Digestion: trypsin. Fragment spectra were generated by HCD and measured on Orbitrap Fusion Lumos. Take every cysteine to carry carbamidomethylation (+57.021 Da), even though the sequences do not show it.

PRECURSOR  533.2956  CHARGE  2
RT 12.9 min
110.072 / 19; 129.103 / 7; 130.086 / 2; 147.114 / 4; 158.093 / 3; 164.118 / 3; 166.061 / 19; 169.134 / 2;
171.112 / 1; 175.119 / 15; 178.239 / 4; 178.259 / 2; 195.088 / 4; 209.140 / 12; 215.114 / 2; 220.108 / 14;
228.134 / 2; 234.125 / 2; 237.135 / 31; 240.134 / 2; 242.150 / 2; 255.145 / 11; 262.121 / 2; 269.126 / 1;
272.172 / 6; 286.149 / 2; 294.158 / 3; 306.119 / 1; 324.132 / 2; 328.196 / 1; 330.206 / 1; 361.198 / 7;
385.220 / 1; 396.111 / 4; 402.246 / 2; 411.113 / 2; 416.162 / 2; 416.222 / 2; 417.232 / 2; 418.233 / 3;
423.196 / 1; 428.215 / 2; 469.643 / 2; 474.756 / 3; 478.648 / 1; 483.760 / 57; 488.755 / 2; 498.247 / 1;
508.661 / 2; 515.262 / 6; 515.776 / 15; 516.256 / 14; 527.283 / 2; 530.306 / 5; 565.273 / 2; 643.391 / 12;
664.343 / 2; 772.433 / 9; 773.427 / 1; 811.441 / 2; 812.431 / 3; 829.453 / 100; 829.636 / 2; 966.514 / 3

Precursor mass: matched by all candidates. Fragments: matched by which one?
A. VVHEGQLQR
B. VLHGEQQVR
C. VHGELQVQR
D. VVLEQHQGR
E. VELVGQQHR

Choose C, VHGELQVQR. Totals of matched b and y ions: 3 for A, 6 for B, 12 for C, 3 for D and 3 for E.

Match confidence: 99%
Peak identities: {"y1": 175.12, "y3": 402.25, "y4": 530.31, "y5": 643.39, "y6": 772.43, "y7": 829.45, "y8": 966.51, "y8^2": 483.76, "b2": 237.14, "b3": 294.16, "b4": 423.20, "b6": 664.34, "y1-NH3": 158.09, "y2-NH3": 286.15, "y3-NH3": 385.22, "y7-H2O": 811.44, "y7-NH3": 812.43, "y8-H2O^2": 474.76, "a2": 209.14, "HG internal": 195.09, "QV internal": 228.13, "LQ internal": 242.15, "HGE-H2O internal": 306.12, "HGE internal": 324.13, "GELQ internal": 428.22, "Imm-H": 110.07}